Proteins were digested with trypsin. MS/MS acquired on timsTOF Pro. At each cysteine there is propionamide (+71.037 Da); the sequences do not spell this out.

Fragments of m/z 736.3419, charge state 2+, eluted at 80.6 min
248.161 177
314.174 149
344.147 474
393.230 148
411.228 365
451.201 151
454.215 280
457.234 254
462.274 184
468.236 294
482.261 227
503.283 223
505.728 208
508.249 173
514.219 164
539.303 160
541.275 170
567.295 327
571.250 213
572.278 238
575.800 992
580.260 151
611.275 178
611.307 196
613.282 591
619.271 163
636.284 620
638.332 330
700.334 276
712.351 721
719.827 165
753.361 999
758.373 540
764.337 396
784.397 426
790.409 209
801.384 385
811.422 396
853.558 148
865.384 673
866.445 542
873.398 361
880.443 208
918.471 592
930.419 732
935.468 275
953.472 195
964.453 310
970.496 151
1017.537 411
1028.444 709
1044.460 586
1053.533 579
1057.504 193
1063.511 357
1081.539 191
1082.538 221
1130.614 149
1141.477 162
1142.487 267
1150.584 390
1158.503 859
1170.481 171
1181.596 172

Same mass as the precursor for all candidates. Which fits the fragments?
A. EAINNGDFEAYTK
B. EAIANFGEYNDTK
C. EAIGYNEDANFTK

Answer: A (EAINNGDFEAYTK).

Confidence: very strong
Annotated peaks: 248.161 = y2 | 314.174 = b3 | 411.228 = y3 | 482.261 = y4 | 514.219 = y9-NH3++ | 571.250 = y10-NH3++ | 611.307 = y5 | 758.373 = y6 | 873.398 = y7 | 930.419 = y8 | 1044.460 = y9 | 1141.477 = y10-NH3 | 1158.503 = y10